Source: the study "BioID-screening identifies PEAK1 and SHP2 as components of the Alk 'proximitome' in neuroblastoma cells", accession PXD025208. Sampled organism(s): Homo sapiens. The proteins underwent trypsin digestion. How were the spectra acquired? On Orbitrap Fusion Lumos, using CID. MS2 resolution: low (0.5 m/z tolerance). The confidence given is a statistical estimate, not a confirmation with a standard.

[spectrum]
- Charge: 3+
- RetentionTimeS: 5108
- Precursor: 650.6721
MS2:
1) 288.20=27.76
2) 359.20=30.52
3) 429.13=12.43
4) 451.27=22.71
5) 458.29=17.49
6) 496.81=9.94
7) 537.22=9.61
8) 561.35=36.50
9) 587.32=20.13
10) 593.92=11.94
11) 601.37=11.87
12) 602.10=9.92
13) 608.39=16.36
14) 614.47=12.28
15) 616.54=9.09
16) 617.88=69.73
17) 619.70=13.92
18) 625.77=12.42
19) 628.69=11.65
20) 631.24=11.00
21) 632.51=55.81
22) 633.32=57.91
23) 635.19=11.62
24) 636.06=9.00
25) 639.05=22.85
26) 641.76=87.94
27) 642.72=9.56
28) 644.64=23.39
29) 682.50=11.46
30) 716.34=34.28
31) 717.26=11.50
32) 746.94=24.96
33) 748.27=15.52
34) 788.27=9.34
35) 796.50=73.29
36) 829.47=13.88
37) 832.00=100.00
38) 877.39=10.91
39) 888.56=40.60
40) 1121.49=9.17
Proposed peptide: [+304.2071]-AADSVEDEIEEVALR (prob. 0.99)
Precursor error: +1.6 ppm | Matched intensity: 61% | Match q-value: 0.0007 | From protein: Lebercilin (LCA5, Q86VQ0) | Protein positions: 683-697 | Species: Homo sapiens | Neutral mass: 1948.994 Da | Order taken from the database: A1-V5
Ion assignments: 288.20 -> y2, 359.20 -> y3, 458.29 -> y4, 496.81 -> b7 2+, 537.22 -> y9 2+, 561.35 -> b8 2+, 587.32 -> y5, 602.10 -> y10 2+, 617.88 -> b9 2+, 631.24 -> b4-H2O, 644.64 -> precursor-H2O 3+, 682.50 -> b10 2+, 716.34 -> y6, 717.26 -> y6 isotope, 746.94 -> b11 2+, 748.27 -> b5, 796.50 -> b12 2+, 829.47 -> y7, 832.00 -> b13 2+, 877.39 -> b6, 888.56 -> b14 2+, 1121.49 -> b8